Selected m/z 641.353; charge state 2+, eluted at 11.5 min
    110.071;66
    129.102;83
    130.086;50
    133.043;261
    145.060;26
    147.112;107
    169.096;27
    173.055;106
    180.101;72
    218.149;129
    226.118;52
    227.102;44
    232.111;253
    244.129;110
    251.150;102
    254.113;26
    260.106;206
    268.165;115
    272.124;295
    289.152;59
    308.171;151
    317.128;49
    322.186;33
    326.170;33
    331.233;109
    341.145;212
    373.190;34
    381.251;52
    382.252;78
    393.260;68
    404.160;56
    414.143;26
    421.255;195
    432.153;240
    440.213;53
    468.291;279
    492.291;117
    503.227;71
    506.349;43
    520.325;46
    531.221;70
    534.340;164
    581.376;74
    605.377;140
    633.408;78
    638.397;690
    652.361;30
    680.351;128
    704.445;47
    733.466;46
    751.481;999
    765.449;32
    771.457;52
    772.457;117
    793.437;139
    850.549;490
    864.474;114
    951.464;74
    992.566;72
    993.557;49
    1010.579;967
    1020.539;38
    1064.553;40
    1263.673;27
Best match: DGVC[+57.0215]VLGLHLAK - near certain
Formula: C56H96N16O16S; Calculated monoisotopic mass: 1280.6911 Da; Share of listed intensity explained: 74%; Bonds covered: 10 of 11; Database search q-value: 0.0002; Residues whose order the peaks leave open: D1-G2
Assignments:
mz,ion
751.481,y7
1010.579,y9
638.397,y6
850.549,y8
272.124,b3
468.291,y4
133.043,immonium C(cam)
232.111,internal VC[+57.0215]-CO
432.153,b4
260.106,internal VC[+57.0215]
421.255,internal LGLH
308.171,internal GLH
218.149,y2
244.129,a3
331.233,y3
147.112,y1
173.055,b2
251.150,internal LH
129.102,y1-H2O
951.464,b9
581.376,y5
503.227,a5
531.221,b5
110.071,immonium H
404.160,a4
130.086,y1-NH3
993.557,y9-NH3
317.128,internal GVC[+57.0215]
1064.553,b10
373.190,internal C[+57.0215]VL
322.186,internal HLA
414.143,b4-H2O
254.113,b3-H2O
145.060,a2

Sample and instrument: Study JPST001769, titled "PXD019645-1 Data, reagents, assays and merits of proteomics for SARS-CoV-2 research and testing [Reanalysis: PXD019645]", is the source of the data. Proteolysis: trypsin. Analysis was carried out on Orbitrap Fusion Lumos.